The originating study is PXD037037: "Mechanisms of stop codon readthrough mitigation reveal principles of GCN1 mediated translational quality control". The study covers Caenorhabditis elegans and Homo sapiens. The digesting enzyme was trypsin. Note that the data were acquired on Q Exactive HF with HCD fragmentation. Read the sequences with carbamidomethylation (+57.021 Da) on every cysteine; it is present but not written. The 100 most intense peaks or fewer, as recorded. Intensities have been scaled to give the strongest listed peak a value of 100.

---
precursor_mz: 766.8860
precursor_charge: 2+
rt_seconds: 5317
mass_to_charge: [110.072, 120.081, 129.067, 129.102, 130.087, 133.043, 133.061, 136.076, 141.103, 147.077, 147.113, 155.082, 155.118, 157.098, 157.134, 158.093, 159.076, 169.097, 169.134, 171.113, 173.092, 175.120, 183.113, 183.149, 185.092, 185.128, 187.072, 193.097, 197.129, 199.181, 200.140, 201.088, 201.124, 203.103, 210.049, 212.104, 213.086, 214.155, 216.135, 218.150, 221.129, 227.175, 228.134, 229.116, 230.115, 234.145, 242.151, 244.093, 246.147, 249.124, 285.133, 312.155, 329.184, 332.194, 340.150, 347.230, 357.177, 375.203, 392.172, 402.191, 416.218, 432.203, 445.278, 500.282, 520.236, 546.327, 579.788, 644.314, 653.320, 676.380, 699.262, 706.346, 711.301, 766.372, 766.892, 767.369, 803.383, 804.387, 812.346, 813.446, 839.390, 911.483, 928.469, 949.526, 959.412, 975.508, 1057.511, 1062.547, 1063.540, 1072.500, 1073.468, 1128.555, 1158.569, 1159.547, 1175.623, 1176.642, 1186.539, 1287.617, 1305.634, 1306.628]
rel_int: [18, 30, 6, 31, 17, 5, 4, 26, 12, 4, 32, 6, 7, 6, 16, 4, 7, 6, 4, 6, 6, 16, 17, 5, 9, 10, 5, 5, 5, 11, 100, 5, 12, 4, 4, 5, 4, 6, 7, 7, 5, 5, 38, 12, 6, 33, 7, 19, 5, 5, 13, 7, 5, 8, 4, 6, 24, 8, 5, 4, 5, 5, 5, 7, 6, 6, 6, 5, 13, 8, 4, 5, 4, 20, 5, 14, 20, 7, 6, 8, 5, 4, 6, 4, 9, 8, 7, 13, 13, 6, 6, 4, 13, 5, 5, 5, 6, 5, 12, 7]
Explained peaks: {"147.113": "y1 +K", "234.145": "y2 +S", "347.230": "y3 +I", "813.446": "y7", "928.469": "y8 +D", "1057.511": "y9 +E", "1158.569": "y10 +T", "579.788": "y10^2", "1305.634": "y11 +F", "653.320": "y11^2", "228.134": "b2 +NI", "375.203": "b3 +F", "1186.539": "b10", "129.102": "y1-H2O", "130.087": "y1-NH3", "216.135": "y2-H2O", "1287.617": "y11-H2O", "644.314": "y11-H2O^2", "200.140": "a2", "110.072": "imm. H", "120.081": "imm. F", "1306.628": "y11 isotope"}
Call: NIFTEDHSELISK [very high]
Calculated monoisotopic mass: 1531.7518 Da | Precursor error: +3.7 ppm | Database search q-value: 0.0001 | Species: Caenorhabditis elegans | Measured neutral mass: 1531.757 Da